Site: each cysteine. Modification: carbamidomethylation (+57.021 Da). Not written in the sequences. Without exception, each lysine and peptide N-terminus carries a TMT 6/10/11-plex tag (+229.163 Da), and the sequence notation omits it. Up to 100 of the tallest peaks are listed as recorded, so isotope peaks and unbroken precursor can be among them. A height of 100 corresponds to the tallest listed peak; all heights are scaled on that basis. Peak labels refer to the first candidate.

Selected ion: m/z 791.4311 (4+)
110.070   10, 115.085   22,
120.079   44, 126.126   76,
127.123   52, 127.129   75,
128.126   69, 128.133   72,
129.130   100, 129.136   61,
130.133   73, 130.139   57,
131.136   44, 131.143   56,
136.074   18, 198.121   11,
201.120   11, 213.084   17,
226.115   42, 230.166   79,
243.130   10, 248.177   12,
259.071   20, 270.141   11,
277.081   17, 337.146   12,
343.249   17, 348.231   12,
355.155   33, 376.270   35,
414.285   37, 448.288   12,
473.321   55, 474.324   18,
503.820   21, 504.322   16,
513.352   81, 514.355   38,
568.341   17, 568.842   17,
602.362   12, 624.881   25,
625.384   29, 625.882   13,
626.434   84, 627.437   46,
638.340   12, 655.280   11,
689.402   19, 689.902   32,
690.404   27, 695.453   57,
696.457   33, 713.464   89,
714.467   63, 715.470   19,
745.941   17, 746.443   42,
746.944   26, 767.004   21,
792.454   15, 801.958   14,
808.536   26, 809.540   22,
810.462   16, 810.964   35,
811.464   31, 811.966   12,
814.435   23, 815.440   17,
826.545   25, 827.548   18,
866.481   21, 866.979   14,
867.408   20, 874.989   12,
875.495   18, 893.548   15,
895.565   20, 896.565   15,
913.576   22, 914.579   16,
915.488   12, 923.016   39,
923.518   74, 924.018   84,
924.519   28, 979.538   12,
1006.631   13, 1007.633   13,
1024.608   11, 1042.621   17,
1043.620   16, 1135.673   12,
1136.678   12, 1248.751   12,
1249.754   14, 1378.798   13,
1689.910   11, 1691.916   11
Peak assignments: 376.270 is y1; 893.548 is y3; 1006.631 is y4; 503.820 is y4²⁺; 1135.673 is y5; 568.341 is y5²⁺; 1248.751 is y6; 624.881 is y6²⁺; 689.402 is y7²⁺; 745.941 is y8²⁺; 810.462 is y9²⁺; 923.016 is y11²⁺; 343.249 is b1; 414.285 is b2; 513.352 is b3; 626.434 is b4; 713.464 is b5; 826.545 is b6; 913.576 is b7; 1042.621 is b8; 695.453 is b5-H2O; 808.536 is b6-H2O; 895.565 is b7-H2O; 1024.608 is b8-H2O; 198.121 is int(PQ-CO); 201.120 is int(LS); 226.115 is int(PQ); 243.130 is int(EL); 259.071 is int(EM[Oxidation]-H2O); 277.081 is int(EM[Oxidation]); 337.146 is int(EPQ-H2O); 355.155 is int(EPQ); 230.166 is cleaved tag; 126.126 is reporter ion; 127.123 is reporter ion; 127.129 is reporter ion; 128.126 is reporter ion; 128.133 is reporter ion; 129.130 is reporter ion; 129.136 is reporter ion; 130.133 is reporter ion; 130.139 is reporter ion; 131.136 is reporter ion; 131.143 is reporter ion; 504.322 is y4²⁺ isotope; 514.355 is b3 isotope; 568.842 is y5²⁺ isotope; 625.384 is y6²⁺ isotope; 625.882 is y6²⁺ 2nd isotope; 627.437 is b4 isotope; 696.457 is b5-H2O isotope; 714.467 is b5 isotope; 715.470 is b5 2nd isotope; 809.540 is b6-H2O isotope; 827.548 is b6 isotope; 896.565 is b7-H2O isotope; 914.579 is b7 isotope; 923.518 is y11²⁺ isotope; 924.018 is y11²⁺ 2nd isotope; 924.519 is y11²⁺ 3rd isotope; 1007.633 is y4 isotope; 1043.620 is b8 isotope; 1136.678 is y5 isotope; 1249.754 is y6 isotope
What it could be: {"IAVLSLSEM[Oxidation]EPQELELELCKK": "99%"}
Calculated mass: 3161.7536 Da | Precursor mass error: -18.4 ppm | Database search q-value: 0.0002 | Measured neutral mass: 3161.695 Da | Residues the ladder does not order: M9-E10, P11-Q12, C19-K20

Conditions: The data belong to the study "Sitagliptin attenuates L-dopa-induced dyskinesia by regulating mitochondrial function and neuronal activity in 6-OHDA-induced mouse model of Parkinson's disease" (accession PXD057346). Sample organism: Mus musculus. The sample: run type: fraction series; material: striatum; mixed conditions: vehicle + L-dopa and sitagliptin + L-dopa; fraction: fraction 07. Protein digestion was performed with trypsin. Instrument: Orbitrap Exploris 240 (fragmentation by HCD).